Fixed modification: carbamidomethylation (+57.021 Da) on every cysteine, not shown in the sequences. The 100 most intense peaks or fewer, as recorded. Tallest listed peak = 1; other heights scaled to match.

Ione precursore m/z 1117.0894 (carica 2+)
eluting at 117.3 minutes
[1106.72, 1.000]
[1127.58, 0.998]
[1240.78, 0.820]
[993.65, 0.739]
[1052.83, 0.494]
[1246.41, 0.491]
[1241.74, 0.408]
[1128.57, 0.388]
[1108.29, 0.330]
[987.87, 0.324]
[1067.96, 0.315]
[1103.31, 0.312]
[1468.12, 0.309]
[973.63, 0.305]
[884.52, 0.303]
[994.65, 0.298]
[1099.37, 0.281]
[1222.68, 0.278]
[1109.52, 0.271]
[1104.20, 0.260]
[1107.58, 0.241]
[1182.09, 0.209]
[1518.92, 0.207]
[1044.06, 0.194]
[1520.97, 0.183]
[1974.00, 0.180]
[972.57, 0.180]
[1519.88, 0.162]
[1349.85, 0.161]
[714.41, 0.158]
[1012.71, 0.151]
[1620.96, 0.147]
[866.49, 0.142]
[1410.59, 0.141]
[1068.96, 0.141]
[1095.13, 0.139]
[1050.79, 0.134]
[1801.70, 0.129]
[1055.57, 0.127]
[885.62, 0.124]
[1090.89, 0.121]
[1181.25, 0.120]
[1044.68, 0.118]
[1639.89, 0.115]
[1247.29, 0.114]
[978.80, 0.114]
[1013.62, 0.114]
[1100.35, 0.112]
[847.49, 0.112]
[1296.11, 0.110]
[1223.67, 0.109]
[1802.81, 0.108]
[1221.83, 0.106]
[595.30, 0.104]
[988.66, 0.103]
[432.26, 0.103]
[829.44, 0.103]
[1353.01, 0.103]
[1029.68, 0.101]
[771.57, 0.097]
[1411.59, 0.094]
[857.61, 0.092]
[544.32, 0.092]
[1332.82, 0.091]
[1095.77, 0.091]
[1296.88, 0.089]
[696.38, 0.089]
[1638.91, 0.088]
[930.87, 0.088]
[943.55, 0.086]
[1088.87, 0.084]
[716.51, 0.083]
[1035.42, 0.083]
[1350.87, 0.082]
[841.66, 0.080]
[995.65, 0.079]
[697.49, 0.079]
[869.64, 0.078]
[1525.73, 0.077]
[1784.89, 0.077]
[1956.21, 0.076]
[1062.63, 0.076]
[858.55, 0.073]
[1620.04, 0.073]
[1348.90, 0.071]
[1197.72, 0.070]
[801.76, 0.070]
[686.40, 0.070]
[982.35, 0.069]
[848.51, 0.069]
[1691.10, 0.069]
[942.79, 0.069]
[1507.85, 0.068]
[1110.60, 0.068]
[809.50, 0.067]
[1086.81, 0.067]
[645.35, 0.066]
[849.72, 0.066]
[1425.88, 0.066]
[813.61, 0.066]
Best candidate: EEREAVGIQDLPSTLYTALK
How sure: 0.99
PTMs: none
Molecular formula: C98H161N25O34
Calculated monoisotopic mass: 2232.1638 Da
Matched intensity: 51%
Measured neutral mass: 2232.164 Da
Interpreted peaks: y4 = 432.26, b4 = 544.32, y5 = 595.30, a6 = 686.40, b6-H2O = 696.38, b6 = 714.41, b7 = 771.57, y7 = 809.50, b8-H2O = 866.49, b8 = 884.52, b8 M+1 = 885.62, b18++ or y18++ = 987.87, y9 = 993.65, b9 = 1012.71, b9 M+1 = 1013.62, y19++ = 1052.83, y10 = 1106.72, y10 M+1 = 1107.58, prec-H2O++ = 1108.29, b10 = 1127.58, b10 M+1 = 1128.57, y11 = 1221.83, b11-H2O = 1222.68, b11 = 1240.78, b11 M+1 = 1241.74, y12 = 1349.85, y12 M+1 = 1350.87, b14-H2O = 1507.85, y14 = 1519.88, y14 M+1 = 1520.97, b14 = 1525.73, b15-H2O = 1620.96, b15 = 1638.91, b16-NH3 = 1784.89, b18 = 1974.00

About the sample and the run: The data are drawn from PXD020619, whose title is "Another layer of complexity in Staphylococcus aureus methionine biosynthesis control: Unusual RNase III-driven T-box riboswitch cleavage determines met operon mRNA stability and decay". Taxonomy: Staphylococcus aureus subsp. aureus str. Newman. Sample details: strain: Newman; material: cells; medium: chemically defined medium without methionine; treatment: methionine addition after methionine deprivation; dose: 10 mM methionine; time: 240 min after methionine addition; method: Orbitrap Elite, label-free. Protease: trypsin. MS2 fragmentation method: CID. Fragment m/z values are accurate only to about 0.5.